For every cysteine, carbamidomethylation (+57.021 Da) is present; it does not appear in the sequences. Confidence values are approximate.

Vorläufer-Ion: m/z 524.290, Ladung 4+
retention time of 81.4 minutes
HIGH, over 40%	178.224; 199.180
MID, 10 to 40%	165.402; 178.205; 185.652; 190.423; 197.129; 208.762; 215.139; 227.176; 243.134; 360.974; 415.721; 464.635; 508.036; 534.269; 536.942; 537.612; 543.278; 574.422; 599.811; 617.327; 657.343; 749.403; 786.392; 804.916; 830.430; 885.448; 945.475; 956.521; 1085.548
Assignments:
657.343: y5
786.392: y6 +E
885.448: y7 +V
1085.548: y9 +EA
543.278: y9²⁺
599.811: y10²⁺ +I
749.403: y12²⁺ +GK(gg)
227.176: b2 +LL
534.269: y9-H2O²⁺
804.916: y13-NH3²⁺
199.180: a2
Call: LLEIQGK(gg)IEAVEMHLTR
Conf.: high, 90%
Mods: a diglycine remnant of ubiquitin on K7
Chemical formula: C91H156N26O28S
Theoretical neutral mass: 2093.1303 Da
Share of listed intensity explained: 35%
From protein: General transcription factor 3C polypeptide 4 (GTF3C4, Q9UKN8)
Residues: 669-685

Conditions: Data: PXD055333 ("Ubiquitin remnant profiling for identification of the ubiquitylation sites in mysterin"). In terms of species, the sample is from Homo sapiens. The peptides result from digestion with trypsin. The instrument in this experiment was Orbitrap Fusion Lumos; ions were fragmented by HCD.